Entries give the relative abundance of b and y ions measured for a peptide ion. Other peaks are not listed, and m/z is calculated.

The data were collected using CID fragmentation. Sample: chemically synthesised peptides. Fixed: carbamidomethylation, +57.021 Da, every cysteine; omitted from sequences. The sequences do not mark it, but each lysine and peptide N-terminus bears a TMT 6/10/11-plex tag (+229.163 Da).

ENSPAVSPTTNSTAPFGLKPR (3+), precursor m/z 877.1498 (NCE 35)
272.172	30	y2
359.213	80	b1
400.271	40	y5 2+
473.256	100	b2
473.805	30	y6 2+
522.332	400	y7 2+
557.850	190	y8 2+
560.288	250	b3
608.374	60	y9 2+
629.430	120	y3
651.890	110	y10 2+
657.341	20	b4
708.912	110	y11 2+
728.378	250	b5
742.514	40	y4
759.435	80	y12 2+
799.535	180	y5
809.959	50	y13 2+
827.446	779	b6
858.486	569	y14 2+
902.002	170	y15 2+
914.478	589	b7
946.604	70	y6
951.536	60	y16 2+
987.055	40	y17 2+
1011.531	20	b8
1035.581	180	y18 2+
1043.656	999	y7
1079.097	60	y19 2+
1112.578	110	b9
1114.693	190	y8
1136.118	120	y20 2+
1179.639	70	b19 2+
1213.626	30	b10
1215.741	160	y9
1228.165	90	b20 2+
1302.773	90	y10
1327.669	40	b11
1414.701	30	b12
1416.816	60	y11
1515.749	20	b13
1517.864	10	y12
1586.786	80	b14
1618.911	20	y13
1715.964	30	y14
1802.996	20	y15

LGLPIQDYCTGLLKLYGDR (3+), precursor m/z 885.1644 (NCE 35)
343.254	80	b1
347.167	20	y3
400.276	210	b2
490.790	20	y6 2+
510.231	60	y4
513.360	370	b3
547.332	30	y7 2+
603.874	20	y8 2+
610.413	20	b4
623.315	80	y5
632.385	40	y9 2+
682.909	40	y10 2+
723.497	110	b5
762.924	80	y11 2+
844.456	999	y12 2+
851.555	90	b6
901.969	20	y13 2+
965.998	60	y14 2+
966.582	470	b7
980.573	70	y6
1016.089	70	b14 2+
1022.540	20	y15 2+
1071.067	729	y16 2+
1072.631	400	b15 2+
1093.657	60	y7
1127.609	50	y17 2+
1129.646	60	b8
1154.163	70	b16 2+
1156.120	260	y18 2+
1182.674	30	b17 2+
1206.741	20	y8
1240.187	549	b18 2+
1263.762	60	y9
1289.676	20	b9
1364.810	50	y10
1447.745	10	b11
1524.841	40	y11
1560.829	10	b12
1687.904	20	y12
1802.931	10	y13

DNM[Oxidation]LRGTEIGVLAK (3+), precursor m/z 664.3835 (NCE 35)
345.197	250	b1
376.276	250	y1
447.313	500	y2
560.397	500	y3
581.790	250	b8 2+
636.896	749	y10 2+
716.487	999	y5
772.919	250	b12 2+
823.977	500	y13 2+
829.571	250	y6

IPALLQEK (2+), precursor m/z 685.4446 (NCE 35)
343.254	390	b1
376.276	70	y1
505.318	40	y2
511.344	50	b3
514.321	70	y7 2+
624.428	90	b4
633.377	120	y3
737.512	40	b5
746.461	90	y4
859.545	30	y5
865.571	20	b6
930.582	10	y6
994.613	40	b7
1027.635	999	y7

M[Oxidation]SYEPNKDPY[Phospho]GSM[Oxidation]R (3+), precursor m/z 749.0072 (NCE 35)
627.301	10	b3
662.852	30	b7 2+
696.813	40	y9 2+
709.237	10	y5
720.366	999	b8 2+
756.344	40	b4
806.290	370	y6
809.860	10	y11 2+
891.392	10	y12 2+
921.317	10	y7
934.908	20	y13 2+
1035.951	10	b13 2+

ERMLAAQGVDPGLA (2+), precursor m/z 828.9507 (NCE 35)
357.213	30	y4
515.314	20	b2
543.800	20	b8 2+
593.334	20	b9 2+
650.848	999	b10 2+
727.885	40	b12 2+
784.427	70	b13 2+
901.513	10	b6
1029.571	10	b7
1185.661	20	b9
1300.688	80	b10

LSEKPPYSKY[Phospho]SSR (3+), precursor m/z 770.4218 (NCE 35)
262.151	20	y2
343.254	170	b1
349.183	30	y3
430.286	100	b2
458.797	480	b4 2+
475.239	20	y5 2+
507.323	70	b5 2+
518.755	80	y6 2+
555.850	20	b6 2+
559.329	450	b3
592.213	70	y4
600.287	80	y7 2+
637.381	270	b7 2+
648.813	350	y8 2+
680.897	100	b8 2+
697.339	999	y9 2+
859.526	120	b9 2+
875.968	519	y10 2+
916.587	729	b4
940.490	100	y11 2+
949.471	100	y5
981.041	100	b10 2+
984.006	330	y12 2+
1013.640	80	b5
1024.557	80	b11 2+
1036.503	370	y6
1068.073	440	b12 2+
1199.566	50	y7
1273.756	40	b7
1296.619	130	y8
1360.788	10	b8
1393.672	230	y9

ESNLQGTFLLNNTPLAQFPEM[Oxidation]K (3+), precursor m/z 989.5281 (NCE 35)
359.213	12	b1
375.207	58	y4 2+
376.276	163	y1
446.245	12	b2
448.741	93	y5 2+
512.770	35	y6 2+
523.311	58	y2
548.289	58	y7 2+
560.288	58	b3
652.354	46	y3
653.357	593	y9 2+
673.372	70	b4
703.881	105	y10 2+
749.406	999	y4
760.903	93	y11 2+
801.430	186	b5
817.924	105	y12 2+
858.452	116	b6
874.466	128	y13 2+
896.475	650	y5
931.008	105	y14 2+
959.500	232	b7
1004.542	23	y15 2+
1024.533	314	y6
1055.066	12	y16 2+
1083.577	70	y17 2+
1095.571	197	y7
1106.568	163	b8
1147.606	12	y18 2+
1204.148	12	y19 2+
1208.655	58	y8
1219.652	209	b9
1261.170	23	y20 2+
1304.686	46	y21 2+
1305.707	639	y9
1332.736	314	b10
1406.755	81	y10
1446.779	128	b11
1520.798	23	y11
1560.822	105	b12
1634.841	46	y12
1661.870	267	b13
1747.925	12	y13
1872.006	23	b15
1943.044	23	b16

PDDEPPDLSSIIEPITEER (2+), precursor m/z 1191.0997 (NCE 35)
442.250	290	b2
534.252	40	y4
557.277	999	b3
647.336	10	y5
686.319	569	b4
744.389	490	y6
783.372	40	b5
848.444	40	y15 2+
873.431	120	y7
986.515	110	y8
995.452	729	b7
1099.599	60	y9
1108.536	70	b8
1273.663	110	y11
1282.600	30	b10
1386.747	899	y12
1395.684	70	b11
1501.774	80	y13
1508.768	110	b12
1598.827	90	y14
1637.811	270	b13
1695.880	689	y15
1824.923	380	y16
1847.948	20	b15
1939.949	160	y17

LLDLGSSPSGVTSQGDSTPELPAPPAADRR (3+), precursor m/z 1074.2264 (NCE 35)
331.220	110	y2
343.254	60	b1
391.717	50	y7 2+
427.236	10	y8 2+
456.338	70	b2
475.762	60	y9 2+
532.304	170	y10 2+
571.365	470	b3
645.352	120	y12 2+
684.449	80	b4
685.374	20	y6
695.875	30	y13 2+
739.392	999	y14 2+
741.471	50	b5
782.427	40	y7
796.905	30	y15 2+
828.503	90	b6
889.445	20	y17 2+
915.535	160	b7
932.961	50	y18 2+
950.517	40	y9
983.485	40	y19 2+
1012.588	20	b8
1033.019	30	y20 2+
1061.530	40	y21 2+
1063.601	20	y10
1099.620	40	b9
1153.572	140	y23 2+
1156.641	40	b10
1192.643	20	y11
1197.088	120	y24 2+
1240.604	80	y25 2+
1255.710	120	b11
1269.115	140	y26 2+
1289.696	20	y12
1325.657	589	y27 2+
1356.757	60	b12
1383.170	260	y28 2+
1390.744	10	y13
1439.713	360	y29 2+
1443.789	30	b13
1477.776	100	y14
1523.780	90	b29 2+
1571.848	50	b14
1628.869	20	b15
1743.896	500	b16
1830.928	30	b17
1931.976	80	b18

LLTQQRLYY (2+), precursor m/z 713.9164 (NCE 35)
343.254	693	b1
345.145	186	y2
456.338	573	b2
458.229	27	y3
485.306	999	b6 2+
486.251	480	y7 2+
541.848	453	b7 2+
542.793	386	y8 2+
557.386	333	b3
614.330	146	y4
623.379	932	b8 2+
685.445	426	b4
742.388	133	y5
813.503	253	b5
870.447	186	y6
969.604	40	b6
971.495	666	y7
1082.688	120	b7
1084.579	839	y8
1245.752	13	b8

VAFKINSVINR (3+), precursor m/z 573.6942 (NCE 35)
175.119	91	y1
289.162	30	y2
329.239	227	b1
400.276	166	b2
402.246	61	y3
452.805	439	b4 2+
501.314	61	y4
509.347	288	b5 2+
547.344	76	b3
566.368	166	b6 2+
586.869	61	y8 2+
588.346	106	y5
609.884	590	b7 2+
659.418	893	b8 2+
660.404	363	y9 2+
695.922	590	y10 2+
702.389	227	y6
715.960	560	b9 2+
772.982	999	b10 2+
815.473	106	y7
1390.837	15	y10

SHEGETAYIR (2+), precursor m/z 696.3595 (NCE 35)
288.203	103	y2
317.202	276	b1
376.701	69	y6 2+
435.711	207	b6 2+
451.266	103	y3
454.261	413	b2
471.230	482	b7 2+
522.303	241	y4
538.262	172	y9 2+
552.762	586	b8 2+
583.304	999	b3
609.304	276	b9 2+
623.351	999	y5
640.325	413	b4
769.368	620	b5
809.415	861	y7
870.415	69	b6
938.458	482	y8
941.453	413	b7
1075.517	517	y9
1104.516	310	b8
1217.600	310	b9

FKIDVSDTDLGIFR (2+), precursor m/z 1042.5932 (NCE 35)
377.239	40	b1
492.293	30	y4
605.377	999	y5
632.371	50	b7 2+
675.849	10	y12 2+
720.404	40	y6
734.497	120	b2
740.408	120	b9 2+
796.950	20	b10 2+
821.452	559	y7
825.461	200	b11 2+
847.581	100	b3
854.478	100	y13 2+
882.003	50	b12 2+
936.479	50	y8
955.537	80	b13 2+
962.608	709	b4
1023.511	60	y9
1061.676	70	b5
1122.579	470	y10
1148.708	30	b6
1237.606	100	y11
1263.735	599	b7
1350.690	80	y12
1364.783	10	b8
1479.810	669	b9
1592.894	40	b10
1649.915	10	b11
1707.948	30	y13
1762.999	20	b12
1910.068	30	b13